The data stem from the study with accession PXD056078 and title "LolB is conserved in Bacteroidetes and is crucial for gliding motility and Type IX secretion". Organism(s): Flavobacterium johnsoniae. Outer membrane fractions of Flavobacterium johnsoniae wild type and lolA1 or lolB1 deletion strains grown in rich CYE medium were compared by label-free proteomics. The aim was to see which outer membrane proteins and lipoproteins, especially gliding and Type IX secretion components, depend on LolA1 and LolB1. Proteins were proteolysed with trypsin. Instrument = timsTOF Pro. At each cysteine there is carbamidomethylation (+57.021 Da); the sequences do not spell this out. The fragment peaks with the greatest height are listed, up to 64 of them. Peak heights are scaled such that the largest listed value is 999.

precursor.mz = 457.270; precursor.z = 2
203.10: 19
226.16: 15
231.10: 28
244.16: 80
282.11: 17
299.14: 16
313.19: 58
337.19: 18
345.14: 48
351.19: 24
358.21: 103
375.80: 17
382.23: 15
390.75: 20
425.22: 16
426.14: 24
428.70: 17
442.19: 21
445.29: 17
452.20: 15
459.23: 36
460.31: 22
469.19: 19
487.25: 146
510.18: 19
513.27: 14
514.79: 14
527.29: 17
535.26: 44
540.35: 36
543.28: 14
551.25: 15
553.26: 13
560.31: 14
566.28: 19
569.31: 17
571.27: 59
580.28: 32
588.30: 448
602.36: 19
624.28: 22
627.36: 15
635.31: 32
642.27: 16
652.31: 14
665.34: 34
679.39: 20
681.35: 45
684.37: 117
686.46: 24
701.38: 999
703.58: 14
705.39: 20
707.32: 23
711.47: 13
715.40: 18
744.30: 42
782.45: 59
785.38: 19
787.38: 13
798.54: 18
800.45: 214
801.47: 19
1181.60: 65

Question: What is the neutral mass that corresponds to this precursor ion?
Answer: Result 912.525 Da; calc: (m/z − 1.00728) × 2.

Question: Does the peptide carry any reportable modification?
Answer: None.

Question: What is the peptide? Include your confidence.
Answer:
1) LVITENPK	99%

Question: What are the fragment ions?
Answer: 244.16 -> y2 +PK, 358.21 -> y3 +N, 487.25 -> y4 +E, 588.30 -> y5 +T, 701.38 -> y6 +I, 351.19 -> y6^2, 800.45 -> y7 +V, 571.27 -> y5-17, 684.37 -> y6-17, 782.45 -> y7-18

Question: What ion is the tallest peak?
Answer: m/z 701.38 is labelled y6, which refers to the last 6 residues (ITENPK), charge 1+.

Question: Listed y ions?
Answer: y2, y3, y4, y5, y6 and y7.